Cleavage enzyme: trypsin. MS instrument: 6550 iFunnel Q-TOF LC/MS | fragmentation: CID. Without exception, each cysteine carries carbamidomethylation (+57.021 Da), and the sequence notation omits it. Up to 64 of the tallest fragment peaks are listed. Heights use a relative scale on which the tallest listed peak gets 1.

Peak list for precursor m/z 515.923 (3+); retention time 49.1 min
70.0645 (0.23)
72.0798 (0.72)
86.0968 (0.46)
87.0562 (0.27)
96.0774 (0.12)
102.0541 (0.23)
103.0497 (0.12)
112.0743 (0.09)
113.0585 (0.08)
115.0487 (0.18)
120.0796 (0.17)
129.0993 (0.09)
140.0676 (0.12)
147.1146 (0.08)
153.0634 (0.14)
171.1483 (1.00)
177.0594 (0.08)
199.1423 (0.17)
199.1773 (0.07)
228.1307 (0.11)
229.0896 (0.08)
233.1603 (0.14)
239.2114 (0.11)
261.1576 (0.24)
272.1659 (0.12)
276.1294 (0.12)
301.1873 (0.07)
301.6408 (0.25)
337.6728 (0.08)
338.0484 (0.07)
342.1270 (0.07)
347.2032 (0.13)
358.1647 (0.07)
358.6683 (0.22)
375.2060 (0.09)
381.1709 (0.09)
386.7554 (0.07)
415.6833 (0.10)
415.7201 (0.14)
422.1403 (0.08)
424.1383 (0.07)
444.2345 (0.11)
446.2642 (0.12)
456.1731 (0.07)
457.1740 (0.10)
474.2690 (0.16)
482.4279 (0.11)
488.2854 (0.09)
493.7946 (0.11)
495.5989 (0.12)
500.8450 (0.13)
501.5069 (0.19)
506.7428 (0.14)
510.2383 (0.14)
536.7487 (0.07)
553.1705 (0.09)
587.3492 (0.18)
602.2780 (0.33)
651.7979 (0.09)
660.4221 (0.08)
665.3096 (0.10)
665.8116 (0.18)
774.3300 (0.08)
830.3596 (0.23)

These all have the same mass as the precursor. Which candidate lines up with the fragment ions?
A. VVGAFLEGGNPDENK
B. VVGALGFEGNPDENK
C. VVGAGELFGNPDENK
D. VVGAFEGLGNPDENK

Option A: VVGAFLEGGNPDENK. Matched b and y ions: 11 for A, 6 for B, 6 for C and 8 for D.

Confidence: confident, 99%
Fragment ions: imm P = 70.0645; imm V = 72.0798; imm L/I = 86.0968; imm N = 87.0562; imm E = 102.0541; internal-GG = 115.0487; imm F = 120.0796; y1 = 147.1146; a2 = 171.1483; b2 = 199.1423; y2 = 261.1576; y5^2 = 301.6408; internal-PDE = 342.1270; y6^2 = 358.6683; y8^2 = 415.6833; internal-NPDE = 456.1731; b5 = 474.2690; precursor-NH3^3 = 510.2383; y10^2 = 536.7487; b6 = 587.3492; y5 = 602.2780; y13-H2O^2 = 665.3096; y13-NH3^2 = 665.8116; y8 = 830.3596